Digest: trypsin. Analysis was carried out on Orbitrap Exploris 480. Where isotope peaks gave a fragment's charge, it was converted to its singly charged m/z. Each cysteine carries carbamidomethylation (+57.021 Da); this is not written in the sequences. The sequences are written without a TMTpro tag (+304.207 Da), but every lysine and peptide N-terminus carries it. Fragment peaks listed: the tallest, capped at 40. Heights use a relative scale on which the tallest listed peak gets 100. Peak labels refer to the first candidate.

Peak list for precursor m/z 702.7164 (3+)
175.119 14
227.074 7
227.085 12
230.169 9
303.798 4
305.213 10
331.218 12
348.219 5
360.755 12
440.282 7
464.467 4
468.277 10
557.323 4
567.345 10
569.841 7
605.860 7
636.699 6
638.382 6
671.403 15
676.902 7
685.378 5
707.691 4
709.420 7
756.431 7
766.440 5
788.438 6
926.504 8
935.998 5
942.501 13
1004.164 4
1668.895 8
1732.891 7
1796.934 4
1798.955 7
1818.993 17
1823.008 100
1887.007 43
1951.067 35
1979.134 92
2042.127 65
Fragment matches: 175.119 = y1 +R | 360.755 = y3 2+ +LK | 468.277 = b1 +Y | 567.345 = b2 +V | 638.382 = b3 +A | 709.420 = b4 +A | 766.440 = b5 +G | 440.282 = a1 | 305.213 = whole tag
Rank 1: YVAAGM[Oxidation]NPM[Oxidation]DLKR (probable)
Modifications: oxidation on M6 and oxidation on M9 | Monoisotopic mass: 2105.1259 Da | Mass error: +0.7 ppm | Neutral mass: 2105.127 Da